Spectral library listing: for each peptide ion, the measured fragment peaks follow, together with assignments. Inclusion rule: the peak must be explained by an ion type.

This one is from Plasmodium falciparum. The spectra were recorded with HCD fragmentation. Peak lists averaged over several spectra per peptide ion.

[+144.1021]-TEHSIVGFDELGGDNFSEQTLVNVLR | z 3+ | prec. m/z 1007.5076
110.072 = 43 <immonium H>,
129.103 = 24 <internal VG-CO>,
145.108 = 45 <intact tag>,
157.098 = 17 <internal VG>,
175.119 = 84 <y_1>,
197.129 = 16 <internal TL-H2O>,
201.124 = 21 <internal SI>,
214.119 = 24 <internal VN>,
215.139 = 17 <internal TL>,
217.083 = 18 <internal SE>,
228.135 = 21 <internal LGG>,
230.078 = 30 <internal DN>,
245.077 = 28 <internal DE>,
271.177 = 15 <y_2-NH3>,
288.203 = 31 <y_2>,
300.150 = 27 <b_4^2>,
320.125 = 20 <internal GFD>,
338.183 = 18 <internal HSI>,
356.692 = 35 <b_5^2>,
375.201 = 23 <b_2>,
387.271 = 20 <y_3>,
406.224 = 24 <b_6^2>,
419.194 = 18 <internal VGFD>,
434.737 = 32 <b_7^2>,
501.316 = 71 <y_4>,
512.259 = 53 <b_3>,
565.785 = 61 <b_9^2>,
581.282 = 66 <b_4-H2O>,
599.292 = 100 <b_4>,
600.385 = 51 <y_5>,
630.306 = 39 <b_10^2>,
684.383 = 23 <a_5>,
694.367 = 73 <b_5-H2O>,
712.377 = 64 <b_5>,
713.469 = 38 <y_6>,
811.446 = 62 <b_6>,
814.518 = 56 <y_7>,
868.469 = 27 <b_7>,
942.576 = 49 <y_8>,
1071.619 = 33 <y_9>,
1130.562 = 24 <b_9>,
1158.652 = 61 <y_10>,
1259.605 = 17 <b_10>,
1305.722 = 17 <y_11>
Reliability: very high, 99%

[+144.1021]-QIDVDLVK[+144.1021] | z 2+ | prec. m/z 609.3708
145.108 = 29 <intact tag>,
201.124 = 3 <internal ID-CO>,
229.119 = 3 <internal ID>,
245.173 = 7 <a_1>,
273.169 = 28 <b_1>,
291.216 = 100 <y_1>,
328.188 = 2 <internal IDV>,
330.130 = 4 <internal DVD>,
358.258 = 1 <a_2>,
386.253 = 7 <b_2>,
390.285 = 29 <y_2>,
443.215 = 4 <internal IDVD>,
484.255 = 5 <b_3-NH3>,
501.281 = 48 <b_3>,
503.369 = 51 <y_3>,
600.352 = 15 <b_4>,
600.861 = 25 <precursor-NH3^2>,
618.396 = 22 <y_4>,
698.350 = 4 <b_5-NH3>,
715.377 = 34 <b_5>,
717.465 = 24 <y_5>,
828.462 = 11 <b_6>,
832.493 = 19 <y_6>,
927.530 = 4 <b_7>,
945.577 = 19 <y_7>
Reliability: very high, 99%

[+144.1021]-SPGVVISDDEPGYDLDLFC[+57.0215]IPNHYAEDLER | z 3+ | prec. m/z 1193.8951
127.086 = 9 <internal PG-CO>,
136.076 = 21 <immonium Y>,
145.108 = 8 <intact tag>,
155.081 = 34 <internal PG>,
175.118 = 8 <y_1>,
201.123 = 10 <internal IS>,
204.144 = 8 <a_1>,
229.118 = 5 <internal DL>,
232.141 = 12 <b_1>,
254.149 = 21 <internal PGV>,
318.143 = 6 <internal PGY>,
353.218 = 8 <internal PGVV>,
386.215 = 24 <b_3>,
417.245 = 42 <y_3>,
433.171 = 36 <internal PGYD>,
457.290 = 26 <a_4>,
485.284 = 65 <b_4>,
516.739 = 16 <y_8^2>,
532.272 = 24 <y_4>,
546.256 = 13 <internal PGYDL>,
584.352 = 100 <b_5>,
613.778 = 16 <y_10-NH3^2>,
622.289 = 35 <y_10^2>,
661.279 = 53 <internal PGYDLD>,
697.435 = 43 <b_6>,
732.349 = 34 <y_6>,
784.468 = 8 <b_7>,
888.924 = 9 <y_14^2>,
895.409 = 26 <y_7>,
899.497 = 12 <b_8>,
1014.521 = 7 <b_9>,
1032.478 = 5 <y_8>,
1143.557 = 9 <b_10>,
1243.573 = 11 <y_10>
Reliability: very high, 99%